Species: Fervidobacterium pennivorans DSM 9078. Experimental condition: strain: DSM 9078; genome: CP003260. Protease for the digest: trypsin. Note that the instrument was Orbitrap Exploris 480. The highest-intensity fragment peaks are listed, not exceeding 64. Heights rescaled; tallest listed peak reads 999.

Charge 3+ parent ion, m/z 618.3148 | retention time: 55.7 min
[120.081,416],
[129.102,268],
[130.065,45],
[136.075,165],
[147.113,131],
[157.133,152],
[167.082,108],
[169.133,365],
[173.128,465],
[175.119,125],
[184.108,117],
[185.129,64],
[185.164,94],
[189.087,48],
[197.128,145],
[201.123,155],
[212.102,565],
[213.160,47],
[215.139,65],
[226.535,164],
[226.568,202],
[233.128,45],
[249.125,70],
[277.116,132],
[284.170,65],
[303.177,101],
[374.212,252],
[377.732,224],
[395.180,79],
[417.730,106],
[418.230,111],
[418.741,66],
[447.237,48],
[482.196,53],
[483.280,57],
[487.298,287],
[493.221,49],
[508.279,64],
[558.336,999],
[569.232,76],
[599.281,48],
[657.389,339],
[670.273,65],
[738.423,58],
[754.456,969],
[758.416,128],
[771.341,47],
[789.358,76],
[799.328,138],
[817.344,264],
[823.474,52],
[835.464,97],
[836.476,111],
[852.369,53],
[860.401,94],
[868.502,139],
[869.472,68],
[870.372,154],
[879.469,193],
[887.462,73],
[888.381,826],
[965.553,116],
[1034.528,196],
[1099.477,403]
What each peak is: y6 (558.336), y8 (754.456), b9 (888.381), internal PN (212.102), imm. F (120.081), b11 (1099.477), internal PV-CO (169.133), y5 (487.298), b8 (817.344), y4 (374.212), y8++ (377.732), b9-H2O (870.372), internal AL-CO (157.133), internal PV (197.128), y9 (868.502), b8-H2O (799.328), y1 (175.119), internal PN-CO (184.108), y10 (965.553), y3 (303.177), b6 (569.232), internal TF (249.125), b7 (670.273), internal AL (185.129), y10++ (483.280), b5 (482.196), b10++ (493.221), internal ST (189.087)
Candidates, best first:
- TGEHGSTFAPNPVALAAGR [secure]
PTMs: none | Calculated monoisotopic mass: 1851.9228 Da | Intensity explained: 63% | Bonds covered: 12 of 18 | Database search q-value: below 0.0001 | Source protein: Ornithine/acetylornithine aminotransferase (Ferpe_0315, H9UAB3) | Measured neutral mass: 1851.923 Da | Order taken from the database: T1-G5, P12-V13, A17-G18